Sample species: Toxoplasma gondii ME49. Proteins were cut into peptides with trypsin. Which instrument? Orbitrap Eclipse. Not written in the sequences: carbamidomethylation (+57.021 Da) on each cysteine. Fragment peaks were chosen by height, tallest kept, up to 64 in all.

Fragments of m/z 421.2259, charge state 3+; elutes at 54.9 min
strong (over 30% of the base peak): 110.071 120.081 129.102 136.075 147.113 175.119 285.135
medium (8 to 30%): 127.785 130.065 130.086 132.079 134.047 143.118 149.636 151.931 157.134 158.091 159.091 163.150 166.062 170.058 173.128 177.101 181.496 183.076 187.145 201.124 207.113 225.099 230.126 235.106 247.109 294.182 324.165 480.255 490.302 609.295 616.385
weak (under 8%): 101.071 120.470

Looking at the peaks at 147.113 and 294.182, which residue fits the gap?
The gap comes to 147.069. The residue that fits is phenylalanine (F), residue mass 147.068.

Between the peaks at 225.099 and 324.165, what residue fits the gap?
It works out to 99.066, which fits valine (V) (residue mass 99.068).

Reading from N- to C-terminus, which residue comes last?
K (lysine).

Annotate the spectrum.
147.113 [y1]; 294.182 [y2]; 225.099 [b2]; 324.165 [b3]; 609.295 [b6]; 129.102 [y1-H2O]; 130.086 [y1-NH3]; 490.302 [y4-CH4SO]; 110.071 [immonium H]; 120.081 [immonium F]

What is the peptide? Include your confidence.
SHVVDAVM[Oxidation]IFK
Certainty: 0.99

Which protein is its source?
Putative eukaryotic initiation factor-4E (TGRH88_043180, A0A7J6K1B8), residues 97 to 107.